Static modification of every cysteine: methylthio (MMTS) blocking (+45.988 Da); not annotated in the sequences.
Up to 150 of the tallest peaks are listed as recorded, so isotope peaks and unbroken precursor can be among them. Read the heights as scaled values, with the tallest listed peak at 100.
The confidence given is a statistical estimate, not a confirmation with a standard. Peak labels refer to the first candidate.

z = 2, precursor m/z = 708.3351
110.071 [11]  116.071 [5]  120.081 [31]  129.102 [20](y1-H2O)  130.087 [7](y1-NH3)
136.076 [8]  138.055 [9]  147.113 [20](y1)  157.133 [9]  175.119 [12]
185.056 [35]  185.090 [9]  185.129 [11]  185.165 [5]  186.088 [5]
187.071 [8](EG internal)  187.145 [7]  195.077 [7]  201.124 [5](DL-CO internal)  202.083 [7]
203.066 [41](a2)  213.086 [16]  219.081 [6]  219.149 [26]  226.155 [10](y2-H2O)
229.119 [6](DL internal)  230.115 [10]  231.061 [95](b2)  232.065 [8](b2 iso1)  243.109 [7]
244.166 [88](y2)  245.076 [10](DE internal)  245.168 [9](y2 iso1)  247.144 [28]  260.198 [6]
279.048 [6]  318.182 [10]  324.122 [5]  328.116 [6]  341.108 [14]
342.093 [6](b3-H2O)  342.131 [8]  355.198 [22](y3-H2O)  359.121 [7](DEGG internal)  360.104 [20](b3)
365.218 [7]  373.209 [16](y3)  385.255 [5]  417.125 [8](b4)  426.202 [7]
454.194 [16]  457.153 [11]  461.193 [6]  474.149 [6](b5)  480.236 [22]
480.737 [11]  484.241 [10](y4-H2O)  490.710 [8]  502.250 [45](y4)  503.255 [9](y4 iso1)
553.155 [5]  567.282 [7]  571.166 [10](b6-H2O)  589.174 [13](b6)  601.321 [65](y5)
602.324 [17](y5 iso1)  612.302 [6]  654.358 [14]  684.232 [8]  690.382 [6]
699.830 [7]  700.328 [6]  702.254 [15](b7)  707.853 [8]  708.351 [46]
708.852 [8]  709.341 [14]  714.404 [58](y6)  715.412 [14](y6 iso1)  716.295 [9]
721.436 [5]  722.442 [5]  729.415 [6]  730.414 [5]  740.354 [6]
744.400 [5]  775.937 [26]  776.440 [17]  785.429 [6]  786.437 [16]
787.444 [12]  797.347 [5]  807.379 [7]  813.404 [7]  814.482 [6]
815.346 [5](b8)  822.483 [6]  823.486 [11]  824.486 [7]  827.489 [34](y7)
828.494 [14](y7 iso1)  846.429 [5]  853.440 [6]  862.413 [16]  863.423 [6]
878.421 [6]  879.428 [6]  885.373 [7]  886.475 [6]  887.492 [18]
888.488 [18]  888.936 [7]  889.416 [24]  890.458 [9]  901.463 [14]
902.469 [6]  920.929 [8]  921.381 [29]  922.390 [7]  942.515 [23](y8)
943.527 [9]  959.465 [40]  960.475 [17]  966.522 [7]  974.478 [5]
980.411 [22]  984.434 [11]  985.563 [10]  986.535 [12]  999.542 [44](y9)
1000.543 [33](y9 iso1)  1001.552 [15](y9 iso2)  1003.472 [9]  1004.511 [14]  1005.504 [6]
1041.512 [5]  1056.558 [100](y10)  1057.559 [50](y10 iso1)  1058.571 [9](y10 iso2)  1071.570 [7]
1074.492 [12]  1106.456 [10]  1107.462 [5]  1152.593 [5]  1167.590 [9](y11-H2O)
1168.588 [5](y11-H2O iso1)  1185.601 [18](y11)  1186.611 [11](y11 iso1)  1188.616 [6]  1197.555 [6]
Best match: DDEGGDLLVEEPK (confidence 0.99)
Elemental formula: C59H94N14O26 | Monoisotopic mass: 1414.6464 Da | Mass error: +6.5 ppm | Matched intensity: 48% | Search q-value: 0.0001 | Stretches of unproven order: none

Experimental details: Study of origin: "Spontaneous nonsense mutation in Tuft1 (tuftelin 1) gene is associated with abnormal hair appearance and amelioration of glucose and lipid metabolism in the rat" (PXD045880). Origin (species): Rattus norvegicus. Conditions of this sample: strain: BXH6 recombinant inbred; material: liver; genotype: Tuft1 nonsense mutant. Protein cleavage by trypsin. Instrument: Orbitrap Exploris 480 (fragmentation by HCD).